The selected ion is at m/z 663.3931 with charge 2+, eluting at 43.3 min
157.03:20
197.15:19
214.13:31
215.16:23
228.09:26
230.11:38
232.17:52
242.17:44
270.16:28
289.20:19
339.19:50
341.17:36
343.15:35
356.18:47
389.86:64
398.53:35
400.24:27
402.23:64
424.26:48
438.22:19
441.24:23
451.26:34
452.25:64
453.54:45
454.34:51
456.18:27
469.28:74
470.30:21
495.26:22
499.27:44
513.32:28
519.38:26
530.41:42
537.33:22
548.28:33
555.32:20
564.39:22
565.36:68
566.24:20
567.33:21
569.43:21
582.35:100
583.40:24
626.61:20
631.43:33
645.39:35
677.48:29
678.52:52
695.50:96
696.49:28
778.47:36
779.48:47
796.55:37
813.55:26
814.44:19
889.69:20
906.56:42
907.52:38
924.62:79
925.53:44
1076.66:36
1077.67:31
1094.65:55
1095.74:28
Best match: QLNILLTQLGVN
ID confidence: confident, 99%
PTMs: none; Elemental formula: C59H104N16O18; Mass error: +0.1 ppm; Share of listed intensity explained: 57%; Measured neutral mass: 1324.772 Da; Termini: one end was not made by the enzyme; Residues whose order the peaks leave open: Q1-L2, V11-N12
Interpreted peaks:
214.13 → a(2)+
232.17 → y(2)+
242.17 → b(2)+
289.20 → y(3)+
339.19 → b(3)-NH3+
356.18 → b(3)+
402.23 → y(4)+
441.24 → a(4)+
451.26 → b(4)-H2O+
452.25 → b(4)-NH3+
469.28 → b(4)+
470.30 → b(4)+ isotope
513.32 → y(5)-NH3+
530.41 → y(5)+
564.39 → b(5)-H2O+
565.36 → b(5)-NH3+
566.24 → b(5)-NH3+ isotope
582.35 → b(5)+
583.40 → b(5)+ isotope
631.43 → y(6)+
677.48 → b(6)-H2O+
695.50 → b(6)+
696.49 → b(6)+ isotope
778.47 → b(7)-H2O+
796.55 → b(7)+
906.56 → b(8)-H2O+
924.62 → b(8)+
925.53 → b(8)+ isotope
1076.66 → b(10)-H2O+
1094.65 → b(10)+
1095.74 → b(10)+ isotope

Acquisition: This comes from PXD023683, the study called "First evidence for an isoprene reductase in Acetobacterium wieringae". The sample: organism: enrichment culture (Acetobacterium wieringae and Comamonas sp.); material: cells; medium: H2/bicarbonate minimal medium; treatment: no isoprene; time: 10 days. Proteolytic enzyme: trypsin. Note that the data were acquired on Orbitrap Fusion Lumos with HCD fragmentation. Fragment m/z values are accurate only to about 0.5.